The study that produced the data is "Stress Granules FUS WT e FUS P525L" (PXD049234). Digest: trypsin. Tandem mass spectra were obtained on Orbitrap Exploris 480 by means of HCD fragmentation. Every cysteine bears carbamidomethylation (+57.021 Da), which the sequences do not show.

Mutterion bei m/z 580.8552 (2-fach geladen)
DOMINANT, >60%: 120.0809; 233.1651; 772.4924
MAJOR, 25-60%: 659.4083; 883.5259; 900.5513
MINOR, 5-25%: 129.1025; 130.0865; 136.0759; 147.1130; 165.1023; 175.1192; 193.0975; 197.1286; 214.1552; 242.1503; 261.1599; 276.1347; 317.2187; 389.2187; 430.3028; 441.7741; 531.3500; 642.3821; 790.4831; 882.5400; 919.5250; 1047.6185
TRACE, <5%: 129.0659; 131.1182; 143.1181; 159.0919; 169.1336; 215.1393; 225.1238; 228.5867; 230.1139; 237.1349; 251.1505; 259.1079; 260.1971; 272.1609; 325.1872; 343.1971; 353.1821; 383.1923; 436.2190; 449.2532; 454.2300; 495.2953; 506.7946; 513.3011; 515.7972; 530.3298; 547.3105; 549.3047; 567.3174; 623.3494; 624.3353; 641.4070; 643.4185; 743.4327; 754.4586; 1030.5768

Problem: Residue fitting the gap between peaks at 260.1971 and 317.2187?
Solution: They sit 57.0216 apart, and that matches glycine (G) (residue mass 57.0215).

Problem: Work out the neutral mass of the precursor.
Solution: 1159.696 Da = 2 × (m/z − 1.00728).

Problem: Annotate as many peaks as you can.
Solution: 147.1130 (y1 +K), 260.1971 (y2 +L), 317.2187 (y3 +G), 430.3028 (y4 +L), 531.3500 (y5 +T), 659.4083 (y6 +Q), 772.4924 (y7 +L), 900.5513 (y8 +Q), 1047.6185 (y9 +F), 261.1599 (b2 +LF), 389.2187 (b3 +Q), 129.1025 (y1-18), 130.0865 (y1-17), 642.3821 (y6-17), 882.5400 (y8-18), 883.5259 (y8-17), 441.7741 (y8-18^2), 515.7972 (y9-17^2), 233.1651 (a2), 197.1286 (int TL-18), 214.1552 (int QL-28), 215.1393 (int TL), 230.1139 (int QT), 242.1503 (int QL), 272.1609 (int TLG), 276.1347 (int FQ), 325.1872 (int LQT-18), 343.1971 (int LQT), 120.0809 (imm(F))

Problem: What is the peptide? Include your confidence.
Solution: LFQLQTLGLK
ID confidence: almost certain